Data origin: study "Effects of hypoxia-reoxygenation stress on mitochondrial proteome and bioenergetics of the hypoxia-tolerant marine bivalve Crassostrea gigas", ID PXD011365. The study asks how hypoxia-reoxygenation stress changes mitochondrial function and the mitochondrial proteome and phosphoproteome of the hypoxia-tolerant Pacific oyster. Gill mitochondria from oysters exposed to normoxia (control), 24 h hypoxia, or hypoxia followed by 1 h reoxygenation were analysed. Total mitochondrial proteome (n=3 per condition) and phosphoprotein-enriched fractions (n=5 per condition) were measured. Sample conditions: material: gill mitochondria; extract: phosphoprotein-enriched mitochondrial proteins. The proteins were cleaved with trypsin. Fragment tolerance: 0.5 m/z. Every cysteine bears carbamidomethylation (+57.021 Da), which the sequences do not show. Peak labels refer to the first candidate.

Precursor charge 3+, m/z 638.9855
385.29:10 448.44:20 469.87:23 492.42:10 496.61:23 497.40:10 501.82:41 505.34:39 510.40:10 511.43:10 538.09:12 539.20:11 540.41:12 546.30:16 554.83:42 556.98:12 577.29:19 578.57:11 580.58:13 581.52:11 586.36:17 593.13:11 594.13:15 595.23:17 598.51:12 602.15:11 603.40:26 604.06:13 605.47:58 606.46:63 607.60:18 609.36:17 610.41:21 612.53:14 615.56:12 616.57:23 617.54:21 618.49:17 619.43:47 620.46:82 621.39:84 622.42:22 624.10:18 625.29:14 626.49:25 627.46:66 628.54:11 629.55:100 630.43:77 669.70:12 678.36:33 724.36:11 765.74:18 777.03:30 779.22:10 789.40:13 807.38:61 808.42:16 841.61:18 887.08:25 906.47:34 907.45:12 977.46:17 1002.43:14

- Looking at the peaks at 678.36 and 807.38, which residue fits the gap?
  The distance between the peaks is 129.02, which fits the residue mass of glutamate (E), 129.04.

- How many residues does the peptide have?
  Residue count: 18.

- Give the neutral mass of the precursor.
  That works out to 1913.935 Da: (m/z − 1.00728) × 3.

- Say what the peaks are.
  y(7) (807.38), b(12) 2+ (619.43), b(11) 2+ (554.83), b(10) 2+ (505.34), y(8) (906.47), y(6) (678.36), y(16) 2+ (887.08), b(9) 2+ (469.87), y(4) (448.44), y(5) (577.29), b(16) 2+ (841.61), y(9) (977.46), y(7) 13C (808.42), y(7)-H2O (789.40), y(8) 13C (907.45), b(4) (385.29)

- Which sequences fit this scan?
  AANKPAQQEAVETEDVSK (0.99)

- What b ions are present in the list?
  b4, b9, b10, b11, b12 and b16.

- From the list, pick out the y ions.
  y4, y5, y6, y7, y8, y9 and y16.

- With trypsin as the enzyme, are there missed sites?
  No missed cleavages.